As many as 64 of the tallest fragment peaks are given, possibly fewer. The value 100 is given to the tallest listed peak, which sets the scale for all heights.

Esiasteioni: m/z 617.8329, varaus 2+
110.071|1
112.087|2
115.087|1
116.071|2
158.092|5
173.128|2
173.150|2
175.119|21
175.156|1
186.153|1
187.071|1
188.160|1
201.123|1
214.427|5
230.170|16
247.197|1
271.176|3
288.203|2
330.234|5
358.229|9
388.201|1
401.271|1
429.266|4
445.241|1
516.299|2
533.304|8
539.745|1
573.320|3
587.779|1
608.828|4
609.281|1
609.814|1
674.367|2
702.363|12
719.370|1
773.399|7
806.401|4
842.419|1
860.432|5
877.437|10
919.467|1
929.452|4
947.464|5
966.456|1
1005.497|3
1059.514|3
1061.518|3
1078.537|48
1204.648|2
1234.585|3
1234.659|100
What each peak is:
  175.12 y1
  288.20 y2
  533.30 y5
  719.37 y7
  806.40 y8
  877.44 y9
  358.23 b1
  429.27 b2
  516.30 b3
  573.32 b4
  702.36 b5
  773.40 b6
  860.43 b7
  947.46 b8
  158.09 y1-NH3
  271.18 y2-NH3
  445.24 y4-NH3
  842.42 b7-H2O
  929.45 b8-H2O
  330.23 a1
  401.27 a2
  674.37 a5
  919.47 a8
  608.83 precursor-H2O++
  1234.66 precursor
  112.09 R-NH3 immonium
  230.17 tag ion
Interpretation: [+229.1629]-QASGEASSLR - 0.99
Mods: a TMT 6/10/11-plex tag on the N-terminus
Molecular formula: C47[13C]4H88N15[15N]O19
Intensity explained: 73%
Bonds covered: 9 of 9
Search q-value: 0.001
Neutral mass: 1233.651 Da
Order not shown by the fragments: none

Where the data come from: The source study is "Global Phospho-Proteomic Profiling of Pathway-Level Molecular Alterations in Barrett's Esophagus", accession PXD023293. Source organism: Homo sapiens. Experimental condition: material: esophageal biopsy; multiplexed: Barrett's esophagus, paired adjacent normal and non-Barrett's control biopsies. Digestion of the proteins employed trypsin. The data come from Q Exactive HF-X. The software merged each recognised isotope cluster into one peak at charge 1.